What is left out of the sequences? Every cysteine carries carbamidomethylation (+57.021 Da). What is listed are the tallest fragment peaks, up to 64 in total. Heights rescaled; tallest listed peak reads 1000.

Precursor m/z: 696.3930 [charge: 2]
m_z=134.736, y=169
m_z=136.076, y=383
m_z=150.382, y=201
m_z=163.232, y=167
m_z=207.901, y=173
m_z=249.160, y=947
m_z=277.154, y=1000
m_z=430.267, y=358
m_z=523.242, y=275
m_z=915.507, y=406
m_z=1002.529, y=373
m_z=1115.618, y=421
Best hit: LYLSGVDITPSVK
ID confidence: high
Modifications: none | Theoretical neutral mass: 1390.7708 Da | Backbone bonds with an ion: 4 of 12 | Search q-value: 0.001 | Neutral mass: 1390.771 Da
Interpreted peaks:
430.27  y4
915.51  y9
1002.53  y10
1115.62  y11
277.15  b2
249.16  a2
136.08  immonium Y

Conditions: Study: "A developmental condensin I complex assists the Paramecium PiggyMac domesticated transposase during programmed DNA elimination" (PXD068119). Source species: Paramecium tetraurelia. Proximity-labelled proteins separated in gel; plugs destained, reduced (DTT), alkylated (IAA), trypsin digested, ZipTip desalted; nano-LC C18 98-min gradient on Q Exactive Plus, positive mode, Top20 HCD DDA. The proteins were cleaved with trypsin.